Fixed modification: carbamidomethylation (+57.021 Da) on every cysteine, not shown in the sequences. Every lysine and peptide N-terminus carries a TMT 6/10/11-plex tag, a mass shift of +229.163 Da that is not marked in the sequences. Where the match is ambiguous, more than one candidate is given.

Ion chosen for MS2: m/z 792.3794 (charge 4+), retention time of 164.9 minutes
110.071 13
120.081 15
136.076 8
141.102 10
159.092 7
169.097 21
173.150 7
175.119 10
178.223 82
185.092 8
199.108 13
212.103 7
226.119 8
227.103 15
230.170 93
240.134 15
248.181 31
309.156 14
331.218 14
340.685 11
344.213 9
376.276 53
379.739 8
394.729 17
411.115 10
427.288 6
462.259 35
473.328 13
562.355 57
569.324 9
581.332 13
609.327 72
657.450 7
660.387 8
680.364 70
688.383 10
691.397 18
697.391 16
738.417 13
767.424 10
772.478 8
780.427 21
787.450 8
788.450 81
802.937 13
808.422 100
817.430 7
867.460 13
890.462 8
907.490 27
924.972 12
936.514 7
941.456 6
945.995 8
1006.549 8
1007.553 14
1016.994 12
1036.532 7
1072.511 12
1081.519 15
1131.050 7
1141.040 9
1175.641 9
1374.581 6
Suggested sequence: TMFAQVES[+79.9663]DDEESKNEPEWK
Estimated probability: 99%
Modifications: phosphorylation on S8
Intensity explained: 66%
Cleavages seen: 15 of 19
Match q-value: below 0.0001
Protein's organism: Mus musculus
Precursor neutral mass: 3165.488 Da
Order taken from the database: S8-D9, S13-E16
Peak annotations:
110.071 13 none
120.081 15 imm F
136.076 8 none
141.102 10 none
159.092 7 imm W
169.097 21 none
173.150 7 none
175.119 10 none
178.223 82 none
185.092 8 none
199.108 13 int. EP-28
212.103 7 none
226.119 8 none
227.103 15 int. EP
230.170 93 whole tag
240.134 15 none
248.181 31 none
309.156 14 none
331.218 14 b1
340.685 11 none
344.213 9 none
376.276 53 y1
379.739 8 none
394.729 17 y4^2+
411.115 10 none
427.288 6 none
462.259 35 b2
473.328 13 none
562.355 57 y2
569.324 9 none
581.332 13 a3
609.327 72 b3
657.450 7 none
660.387 8 none
680.364 70 b4
688.383 10 int. ESKN
691.397 18 y3
697.391 16 none
738.417 13 y8^2+
767.424 10 none
772.478 8 none
780.427 21 a5
787.450 8 none
788.450 81 y4
802.937 13 y9^2+
808.422 100 b5
817.430 7 none
867.460 13 y10^2+
890.462 8 b6-17
907.490 27 b6
924.972 12 y11^2+
936.514 7 none
941.456 6 none
945.995 8 none
1006.549 8 none
1007.553 14 none
1016.994 12 y13-98^2+
1036.532 7 b7
1072.511 12 none
1081.519 15 y14-98^2+
1131.050 7 y15-98^2+
1141.040 9 b16-98^2+
1175.641 9 none
1374.581 6 none

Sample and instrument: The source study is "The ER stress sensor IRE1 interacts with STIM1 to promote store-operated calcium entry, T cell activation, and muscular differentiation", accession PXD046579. Material from Mus musculus was analysed. The sample: strain: mouse embryonic fibroblasts; material: cells; medium: 25 mM glucose medium; extract: Fe-NTA phosphopeptide enrichment; mixed genotypes: IRE1 knockout and IRE1 knockout with IRE1-HA re-expression. Digestion: trypsin. Instrument: Orbitrap Fusion Lumos; fragmentation: HCD.